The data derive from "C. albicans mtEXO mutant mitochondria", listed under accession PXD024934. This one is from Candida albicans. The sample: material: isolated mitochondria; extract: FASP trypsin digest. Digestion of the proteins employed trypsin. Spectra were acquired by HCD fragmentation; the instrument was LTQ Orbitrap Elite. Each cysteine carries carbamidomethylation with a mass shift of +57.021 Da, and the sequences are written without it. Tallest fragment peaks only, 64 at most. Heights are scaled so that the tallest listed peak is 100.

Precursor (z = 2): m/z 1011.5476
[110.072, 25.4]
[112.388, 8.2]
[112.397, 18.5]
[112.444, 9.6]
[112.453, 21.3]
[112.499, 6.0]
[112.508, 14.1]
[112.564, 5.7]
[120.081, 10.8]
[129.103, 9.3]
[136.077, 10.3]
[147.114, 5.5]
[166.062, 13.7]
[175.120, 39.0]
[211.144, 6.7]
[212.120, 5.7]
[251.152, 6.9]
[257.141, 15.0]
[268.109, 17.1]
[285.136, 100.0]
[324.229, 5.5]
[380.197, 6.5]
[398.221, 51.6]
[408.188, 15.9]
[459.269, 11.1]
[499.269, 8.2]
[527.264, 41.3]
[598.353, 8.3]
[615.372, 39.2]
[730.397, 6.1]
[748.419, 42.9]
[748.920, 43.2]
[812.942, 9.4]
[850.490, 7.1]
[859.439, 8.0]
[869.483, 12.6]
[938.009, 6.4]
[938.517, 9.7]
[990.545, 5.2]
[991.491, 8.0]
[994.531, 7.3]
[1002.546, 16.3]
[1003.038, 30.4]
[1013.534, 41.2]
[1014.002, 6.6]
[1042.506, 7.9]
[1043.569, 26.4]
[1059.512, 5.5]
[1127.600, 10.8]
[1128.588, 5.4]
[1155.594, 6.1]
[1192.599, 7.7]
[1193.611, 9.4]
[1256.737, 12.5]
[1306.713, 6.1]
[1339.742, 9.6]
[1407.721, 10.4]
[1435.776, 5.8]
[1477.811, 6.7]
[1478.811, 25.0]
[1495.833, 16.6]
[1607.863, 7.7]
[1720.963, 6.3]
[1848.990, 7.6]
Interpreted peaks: 285.136: b(2), 398.221: b(3), 748.920: y(13)++ isotope, 748.419: y(13)++, 527.264: b(4), 615.372: y(5), 175.120: y(1), 1003.038: precursor-NH3++, 110.072: imm(H), 1478.811: y(13)-NH3, 1495.833: y(13), 1002.546: precursor-H2O++, 257.141: a(2), 869.483: y(15)++, 459.269: y(4), 120.081: imm(F), 1407.721: b(12), 938.517: y(16)++ isotope, 812.942: y(14)++, 499.269: a(4), 859.439: y(7), 1042.506: y(9)-NH3, 1607.863: y(14)-NH3, 850.490: b(7), 251.152: internal HL, 1477.811: y(13)-H2O, 211.144: internal PL, 380.197: internal HLE, 938.009: y(16)++, 730.397: y(6), 324.229: internal PLL, 1059.512: y(9)
Candidate: FHLEPLLIAEEDRNVAR
Confidence: near certain
Modified residues: none | Elemental formula: C90H144N26O27 | Monoisotopic mass: 2021.0694 Da | Bond coverage: 11 of 16 | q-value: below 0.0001 | Protein: NADH dehydrogenase [ubiquinone] 1 alpha subcomplex subunit 13 (CAALFM_C108080CA, A0A1D8PE69) | Organism: Candida albicans | Order taken from the database: P5-L7, A9-E10, N14-A16